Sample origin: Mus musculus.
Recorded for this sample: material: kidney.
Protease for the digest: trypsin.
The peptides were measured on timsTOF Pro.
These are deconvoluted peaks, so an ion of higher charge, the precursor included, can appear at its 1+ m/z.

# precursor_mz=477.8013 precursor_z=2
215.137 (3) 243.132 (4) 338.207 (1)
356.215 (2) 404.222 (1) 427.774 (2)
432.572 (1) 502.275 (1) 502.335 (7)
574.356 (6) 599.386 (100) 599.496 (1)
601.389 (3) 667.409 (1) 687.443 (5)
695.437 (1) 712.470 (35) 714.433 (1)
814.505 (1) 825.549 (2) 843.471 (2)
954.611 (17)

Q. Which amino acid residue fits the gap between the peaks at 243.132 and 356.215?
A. The step is 113.083; leucine or isoleucine (L/I) has residue mass 113.084 and matches it.

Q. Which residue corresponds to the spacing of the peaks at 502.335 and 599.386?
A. Peak-to-peak difference 97.051; matches proline (P), residue mass 97.053.

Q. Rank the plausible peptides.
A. ELLPK[+86.0368]IR (highly likely)

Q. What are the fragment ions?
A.
502.335: y3
599.386: y4
712.470: y5
825.549: y6
243.132: b2
356.215: b3
667.409: b5
695.437: y5-NH3
338.207: b3-H2O
215.137: a2